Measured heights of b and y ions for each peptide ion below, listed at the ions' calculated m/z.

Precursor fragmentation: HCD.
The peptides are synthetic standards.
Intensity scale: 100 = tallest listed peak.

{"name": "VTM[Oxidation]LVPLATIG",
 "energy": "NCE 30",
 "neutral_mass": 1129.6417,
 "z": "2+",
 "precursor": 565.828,
 "x": [942.533, 841.485, 571.345, 560.311, 461.243, 348.159, 201.123, 189.123],
 "y": [15, 18, 31, 100, 63, 32, 9, 45],
 "assignment": ["b9", "b8", "y6", "b5", "b4", "b3", "b2", "y2"]}

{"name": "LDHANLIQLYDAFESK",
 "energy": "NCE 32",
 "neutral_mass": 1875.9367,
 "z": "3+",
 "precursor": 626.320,
 "x": [1100.526, 1018.568, 972.467, 905.484, 859.383, 777.425, 696.320, 664.341, 581.293, 551.257, 510.256, 509.788, 453.246, 437.214, 430.195, 389.216, 366.177, 363.187, 332.674, 276.132, 234.145, 229.118, 219.111, 147.113],
 "y": [14, 4, 26, 19, 43, 28, 43, 100, 27, 29, 17, 4, 11, 7, 7, 6, 6, 13, 7, 3, 20, 6, 7, 12],
 "assignment": ["y9", "b9", "y8", "b8", "y7", "b7", "y6", "b6", "y5", "b5", "y4", "b9++", "b8++", "b4", "y7++", "b7++", "b3", "y3", "b6++", "b5++", "y2", "b2", "b4++", "y1"]}

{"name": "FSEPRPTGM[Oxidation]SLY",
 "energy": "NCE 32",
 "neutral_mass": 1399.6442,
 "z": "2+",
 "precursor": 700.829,
 "x": [1253.583, 1219.578, 1166.551, 1106.494, 1037.508, 1019.461, 872.426, 815.405, 617.304, 553.750, 519.258, 510.234, 364.150, 295.165, 235.108, 182.081],
 "y": [8, 16, 12, 92, 40, 44, 53, 9, 30, 22, 9, 23, 11, 28, 47, 100],
 "assignment": ["y11", "b11", "y10", "b10", "y9", "b9", "b8", "b7", "b5", "b10++", "y9++", "b9++", "b3", "y2", "b2", "y1"]}

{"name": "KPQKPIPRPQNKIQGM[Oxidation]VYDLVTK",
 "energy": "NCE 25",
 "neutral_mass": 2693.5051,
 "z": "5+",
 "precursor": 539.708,
 "x": [837.472, 783.435, 745.740, 738.409, 738.403, 707.398, 668.363, 653.044, 620.021, 575.340, 571.009, 521.268, 492.757, 482.309, 460.313, 419.239, 369.705, 354.214, 347.229, 346.726, 290.184, 248.160, 241.658, 230.660, 226.155, 147.113],
 "y": [12, 11, 25, 57, 57, 5, 100, 73, 40, 93, 5, 11, 2, 14, 32, 4, 14, 11, 34, 30, 2, 35, 2, 5, 9, 16],
 "assignment": ["y7", "b20+++", "b19+++", "y19+++", "y6", "b18+++", "y17+++", "b17+++", "b16+++", "y5", "b15+++", "y9++", "y8++", "b4", "y4", "y7++", "y6++", "b3", "y3", "b6++", "b5++", "y2", "b4++", "y4++", "b2", "y1"]}

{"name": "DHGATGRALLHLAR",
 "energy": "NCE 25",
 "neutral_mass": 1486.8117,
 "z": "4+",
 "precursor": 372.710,
 "x": [992.527, 879.443, 793.504, 766.359, 618.370, 609.383, 589.859, 565.297, 554.341, 539.221, 503.817, 496.767, 496.299, 482.199, 458.269, 440.225, 438.574, 414.895, 412.583, 397.256, 393.575, 383.683, 381.152, 377.200, 369.896, 361.737, 359.240, 348.165, 336.214, 310.115, 305.195, 256.125, 253.093, 248.653, 246.156, 241.603, 180.124, 175.119],
 "y": [3, 3, 1, 1, 1, 3, 1, 4, 19, 1, 5, 33, 17, 1, 4, 28, 1, 1, 100, 3, 9, 6, 2, 11, 4, 1, 71, 1, 1, 3, 2, 1, 44, 22, 29, 1, 3, 9],
 "assignment": ["b10", "b9", "y7", "b8", "y12++", "y5", "y11++", "b11++", "y10++", "b6", "y9++", "b10++", "y4", "b5", "y13+++", "b9++", "b13+++", "b12+++", "y12+++", "y7++", "y11+++", "b8++", "b4", "b11+++", "y10+++", "y6++", "y3", "b7++", "y9+++", "b3", "y5++", "b8+++", "b2", "y4++", "y2", "b5++", "y3++", "y1"]}

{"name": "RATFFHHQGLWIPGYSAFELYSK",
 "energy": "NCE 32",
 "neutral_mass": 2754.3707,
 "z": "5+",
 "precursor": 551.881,
 "x": [944.472, 786.403, 760.389, 747.891, 706.355, 691.349, 639.335, 631.309, 623.330, 598.310, 541.768, 531.281, 513.257, 510.292, 461.235, 397.208, 234.145, 199.108, 147.113],
 "y": [23, 36, 19, 64, 20, 100, 38, 22, 17, 97, 45, 18, 26, 64, 17, 33, 36, 12, 41],
 "assignment": ["y8", "y6", "b6", "b12++", "b18+++", "b11++", "y5", "y11++", "b5", "b10++", "b9++", "b13+++", "b8++", "y4", "b11+++", "y3", "y2", "y3++", "y1"]}

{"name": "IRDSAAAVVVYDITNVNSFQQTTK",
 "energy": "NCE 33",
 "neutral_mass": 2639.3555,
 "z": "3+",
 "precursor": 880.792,
 "x": [1267.628, 1260.658, 1166.580, 1145.631, 1052.537, 982.568, 953.469, 883.500, 839.426, 784.431, 752.394, 737.899, 685.363, 605.325, 491.788, 477.267, 442.253, 392.719, 349.208, 248.160, 147.113],
 "y": [32, 50, 39, 18, 16, 46, 61, 79, 24, 100, 19, 22, 43, 23, 23, 15, 59, 41, 13, 15, 27],
 "assignment": ["y11", "b12", "y10", "b11", "y9", "b10", "y8", "b9", "y7", "b8", "y6", "b14++", "b7", "y5", "b10++", "y4", "b9++", "b8++", "y3", "y2", "y1"]}